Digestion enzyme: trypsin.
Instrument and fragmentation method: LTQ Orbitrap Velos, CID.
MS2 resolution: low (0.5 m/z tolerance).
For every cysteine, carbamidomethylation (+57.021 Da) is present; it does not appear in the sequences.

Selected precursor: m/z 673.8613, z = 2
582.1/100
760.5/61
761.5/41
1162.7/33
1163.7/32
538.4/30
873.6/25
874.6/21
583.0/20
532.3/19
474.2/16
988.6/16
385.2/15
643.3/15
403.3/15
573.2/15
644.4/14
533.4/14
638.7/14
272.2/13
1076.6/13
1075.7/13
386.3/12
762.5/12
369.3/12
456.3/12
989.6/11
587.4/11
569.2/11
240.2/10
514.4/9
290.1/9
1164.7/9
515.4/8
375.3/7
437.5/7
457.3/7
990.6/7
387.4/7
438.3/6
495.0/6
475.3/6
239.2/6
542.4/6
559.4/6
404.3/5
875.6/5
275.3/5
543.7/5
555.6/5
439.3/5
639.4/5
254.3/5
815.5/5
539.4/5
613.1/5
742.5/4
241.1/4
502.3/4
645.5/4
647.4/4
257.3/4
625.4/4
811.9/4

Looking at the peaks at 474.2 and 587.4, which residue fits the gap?
The step is 113.2; leucine or isoleucine (L/I) has residue mass 113.1 and matches it.

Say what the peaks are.
254.3 [b3-H2O+]; 257.3 [y2-H2O+]; 272.2 [b3+]; 275.3 [y2+]; 385.2 [y3-H2O+]; 403.3 [y3+]; 404.3 [y3+ isotope]; 437.5 [y7++]; 456.3 [b5-H2O+]; 474.2 [b5+]; 475.3 [b5+ isotope]; 495.0 [y8++]; 514.4 [y4-H2O+]; 532.3 [y4+]; 538.4 [y9++]; 559.4 [a6+]; 569.2 [b6-H2O+]; 582.1 [y10++]; 587.4 [b6+]; 638.7 [y11++]; 742.5 [y6-H2O+]; 760.5 [y6+]; 815.5 [b8+]; 873.6 [y7+]; 988.6 [y8+]; 989.6 [y8+ isotope]; 1075.7 [y9+]; 1162.7 [y10+]

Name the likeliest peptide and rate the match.
ALSSDIVEEQKK
Confidence: 0.99
Also possible: none

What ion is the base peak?
The peak at m/z 582.1 is the ion y10++, which here means the last 10 residues (SSDIVEEQKK), charge 2+.

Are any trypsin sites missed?
1, on the C-terminal side of K11.

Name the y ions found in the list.
y2, y3, y4, y6, y7, y8, y9, y10 and y11.

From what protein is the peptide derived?
Flavodoxin-like fold domain-containing protein (A0A8D0TTN3), residues 80 to 91; it is shared, with other genes numbering 17.